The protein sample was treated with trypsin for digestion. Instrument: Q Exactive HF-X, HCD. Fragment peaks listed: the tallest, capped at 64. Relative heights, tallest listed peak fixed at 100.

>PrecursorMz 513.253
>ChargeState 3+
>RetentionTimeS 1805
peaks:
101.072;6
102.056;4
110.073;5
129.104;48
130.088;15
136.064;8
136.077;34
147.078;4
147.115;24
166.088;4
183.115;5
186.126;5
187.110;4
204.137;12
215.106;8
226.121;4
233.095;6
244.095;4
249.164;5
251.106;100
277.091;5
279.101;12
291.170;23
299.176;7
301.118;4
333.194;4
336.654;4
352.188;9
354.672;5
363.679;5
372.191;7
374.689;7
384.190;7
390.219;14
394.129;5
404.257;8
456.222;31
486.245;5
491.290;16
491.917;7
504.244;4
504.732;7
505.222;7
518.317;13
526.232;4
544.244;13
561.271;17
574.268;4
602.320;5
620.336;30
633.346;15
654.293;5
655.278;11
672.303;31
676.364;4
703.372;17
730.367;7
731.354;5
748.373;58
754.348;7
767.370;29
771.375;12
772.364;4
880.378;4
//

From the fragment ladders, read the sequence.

The precursor m/z of 513.253 at charge 3+ translates to a neutral mass of 1536.737 Da.

The y ions, taken from the C-terminus, build up from water plus a proton (19.018):
y1 147.115: +128.097 = K
y2 204.137: +57.022 = G
y3 291.170: +87.033 = S
y4 404.257: +113.087 = L/I
y5 491.290: +87.033 = S
y6 620.336: +129.046 = E
y7 767.370: +147.034 = M(+15.99)
Whole peptide (MH+) minus the last y ion: 770.37 = residues not identified by this step

Series: b; read from: N-terminus; start: a proton (1.007):
b? 372.191: +371.184 = residues not identified by this step
b? 544.244: +172.053 = a gap that fits D + G (order open)
b? 672.303: +128.059 = Q
b? 771.375: +99.072 = V

Putting the steps together: [371.184][172.053]QVM[Oxidation]ESLSGK. This is not a full sequence. L = Leu or Ile.

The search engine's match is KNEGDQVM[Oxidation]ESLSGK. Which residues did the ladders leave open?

KNE weighs 371.180, for the gap of 371.184.
GD weighs 172.048, for the gap of 172.053.
Calculated mass 1536.709 Da; observed 1536.737 Da.

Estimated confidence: 0.99
Ion assignments: 129.104 [y1-H2O]; 672.303 [b6]; 620.336 [y6]; 767.370 [y7]; 147.115 [y1]; 291.170 [y3]; 703.372 [y7-CH4SO]; 491.290 [y5]; 130.088 [y1-NH3]; 544.244 [b5]; 771.375 [b7]; 204.137 [y2]; 655.278 [b6-NH3]; 352.188 [y7-CH4SO++]; 404.257 [y4]; 372.191 [b3]; 754.348 [b7-NH3]; 491.917 [p-CH4SO+++]; 384.190 [y7++]; 101.072 [Q immonium]; 186.126 [y2-H2O]; 602.320 [y6-H2O]; 654.293 [b6-H2O]; 301.118 [int NEG]; 187.110 [y2-NH3]; 526.232 [b5-H2O]; 336.654 [b6++]; 226.121 [b2-NH3]; 102.056 [E immonium]
Further peaks fit a co-eluting peptide: DYDDKGWK [z=2] - 279.101 [b2]; 333.194 [y2]; 390.219 [y3]; 394.129 [b3]; 518.317 [y4]; 633.346 [y5]; 748.373 [y6]